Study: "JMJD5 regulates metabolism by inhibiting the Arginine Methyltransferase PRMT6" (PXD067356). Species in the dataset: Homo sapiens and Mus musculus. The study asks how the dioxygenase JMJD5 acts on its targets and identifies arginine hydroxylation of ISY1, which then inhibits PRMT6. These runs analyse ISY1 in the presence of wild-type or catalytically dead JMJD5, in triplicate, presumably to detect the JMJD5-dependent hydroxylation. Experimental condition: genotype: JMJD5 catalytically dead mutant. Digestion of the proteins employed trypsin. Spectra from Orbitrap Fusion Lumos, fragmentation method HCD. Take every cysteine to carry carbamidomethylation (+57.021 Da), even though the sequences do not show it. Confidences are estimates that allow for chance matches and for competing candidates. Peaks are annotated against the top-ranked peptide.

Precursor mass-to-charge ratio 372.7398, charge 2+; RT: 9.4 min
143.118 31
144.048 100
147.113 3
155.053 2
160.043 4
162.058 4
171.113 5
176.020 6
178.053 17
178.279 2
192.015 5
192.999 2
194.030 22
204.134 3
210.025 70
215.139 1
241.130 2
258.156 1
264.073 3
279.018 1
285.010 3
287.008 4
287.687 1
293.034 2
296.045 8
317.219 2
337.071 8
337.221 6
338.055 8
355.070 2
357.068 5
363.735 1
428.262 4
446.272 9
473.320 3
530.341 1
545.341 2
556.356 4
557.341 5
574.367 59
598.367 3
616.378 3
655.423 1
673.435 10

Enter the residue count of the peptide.
7 residues.

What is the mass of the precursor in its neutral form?
First m/z − 1.00728, then × 2: 743.465 Da.

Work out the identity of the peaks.
147.113 is y1 +K, 204.134 is y2 +G, 317.219 is y3 +I, 473.320 is y4 +R, 574.367 is y5 +T, 287.687 is y5(2+), 673.435 is y6 +V, 337.221 is y6(2+), 171.113 is b2 +AV, 428.262 is b4 +TR, 598.367 is b6 +IG, 556.356 is y5-H2O, 557.341 is y5-NH3, 655.423 is y6-H2O, 143.118 is a2, 363.735 is precursor-H2O(2+)

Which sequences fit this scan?
1) AVTRIGK - very strong, 99%

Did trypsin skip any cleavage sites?
It contains 1, located after R4.

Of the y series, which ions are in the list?
y1, y2, y3, y4, y5 and y6.

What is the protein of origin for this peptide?
MLX-interacting protein (MLXIP, Q9HAP2, Homo sapiens), residues 908 to 914.

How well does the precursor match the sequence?
Calculation gives m/z 372.7400, hence an error of -0.4 ppm.